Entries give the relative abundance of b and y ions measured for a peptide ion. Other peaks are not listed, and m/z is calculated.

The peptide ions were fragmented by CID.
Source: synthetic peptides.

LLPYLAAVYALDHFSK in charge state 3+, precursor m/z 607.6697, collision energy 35
227.175,100 <b2>
234.145,1 <y2>
259.640,1 <y4++>
324.228,1 <b3>
373.695,1 <y6++>
381.213,1 <y3>
487.292,1 <b4>
490.745,1 <y8++>
518.272,1 <y4>
540.280,1 <y9++>
575.798,2 <y10++>
600.376,1 <b5>
611.317,1 <y11++>
633.299,1 <y5>
667.859,11 <y12++>
671.413,1 <b6>
742.450,1 <b7>
746.383,1 <y6>
749.390,14 <y13++>
794.432,1 <b14++>
817.420,1 <y7>
841.518,1 <b8>
854.459,6 <y15++>
980.484,2 <y8>
1004.582,1 <b9>
1075.619,1 <b10>
1079.552,1 <y9>
1150.589,1 <y10>
1303.730,1 <b12>
1334.710,1 <y12>

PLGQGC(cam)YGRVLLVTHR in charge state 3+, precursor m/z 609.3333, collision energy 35
175.119,1 <y1>
207.116,1 <y3++>
211.144,3 <b2>
268.166,1 <b3>
312.178,1 <y2>
313.193,1 <y5++>
396.224,2 <b4>
413.226,2 <y3>
419.269,1 <y7++>
453.246,1 <b5>
495.235,2 <b9++>
497.319,1 <y8++>
512.294,3 <y4>
525.830,2 <y9++>
544.769,1 <b10++>
601.311,5 <b11++>
613.276,1 <b6>
625.378,4 <y5>
657.853,3 <b12++>
687.377,3 <y11++>
707.387,2 <b13++>
715.888,20 <y12++>
738.462,2 <y6>
757.911,1 <b14++>
776.340,1 <b7>
779.917,7 <y13++>
808.428,100 <y14++>
826.440,2 <b15++>
833.361,1 <b8>
837.531,1 <y7>
864.970,21 <y15++>
989.462,1 <b9>
993.632,1 <y8>
1050.653,1 <y9>
1088.531,1 <b10>
1201.615,1 <b11>
1213.716,1 <y10>
1314.699,1 <b12>
1413.767,1 <b13>
1514.815,1 <b14>

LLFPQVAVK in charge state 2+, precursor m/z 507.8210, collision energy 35
147.113,1 <y1>
227.175,38 <b2>
246.181,1 <y2>
317.218,1 <y3>
321.203,1 <y6++>
374.244,25 <b3>
394.737,52 <y7++>
416.287,1 <y4>
451.279,1 <y8++>
471.297,1 <b4>
544.345,1 <y5>
599.355,1 <b5>
641.398,64 <y6>
698.424,1 <b6>
769.461,1 <b7>
788.466,100 <y7>
868.529,8 <b8>
901.551,3 <y8>